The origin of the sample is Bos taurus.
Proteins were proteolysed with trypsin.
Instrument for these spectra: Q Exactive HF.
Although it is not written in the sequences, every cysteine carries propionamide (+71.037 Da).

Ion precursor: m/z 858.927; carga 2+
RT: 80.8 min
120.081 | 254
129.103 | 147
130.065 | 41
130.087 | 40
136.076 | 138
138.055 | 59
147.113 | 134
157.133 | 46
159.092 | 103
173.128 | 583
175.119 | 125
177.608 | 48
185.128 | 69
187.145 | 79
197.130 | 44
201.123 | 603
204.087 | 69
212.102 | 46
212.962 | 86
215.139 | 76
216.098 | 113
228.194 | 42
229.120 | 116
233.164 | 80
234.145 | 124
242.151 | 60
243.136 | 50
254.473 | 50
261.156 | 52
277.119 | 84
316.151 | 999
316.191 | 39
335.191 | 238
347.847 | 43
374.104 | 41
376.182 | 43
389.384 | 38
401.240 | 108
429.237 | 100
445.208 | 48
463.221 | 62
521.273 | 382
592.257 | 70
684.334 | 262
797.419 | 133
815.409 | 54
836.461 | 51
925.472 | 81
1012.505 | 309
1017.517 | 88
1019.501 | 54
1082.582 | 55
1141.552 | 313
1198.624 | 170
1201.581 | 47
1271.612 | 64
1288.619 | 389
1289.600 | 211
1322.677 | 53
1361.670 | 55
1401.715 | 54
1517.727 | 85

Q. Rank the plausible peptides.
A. SLDIFESQLYWTSK
Certainty: 0.99

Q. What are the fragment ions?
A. 316.151 is b3, 201.123 is b2, 173.128 is a2, 1288.619 is y10, 521.273 is y4, 1141.552 is y9, 1012.505 is y8, 684.334 is y5, 120.081 is immonium F, 335.191 is y3, 129.103 is y1-18, 136.076 is immonium Y, 147.113 is y1, 797.419 is y6, 234.145 is y2, 229.120 is internal LD, 216.098 is internal SQ, 401.240 is a4, 159.092 is immonium W, 429.237 is b4, 277.119 is internal FE, 925.472 is y7, 242.151 is internal QL, 1401.715 is y11, 815.409 is y13^2+, 130.087 is y1-17

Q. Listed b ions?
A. b2, b3 and b4.

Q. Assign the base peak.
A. m/z 316.151: b3, the first 3 residues (SLD), charge 1+.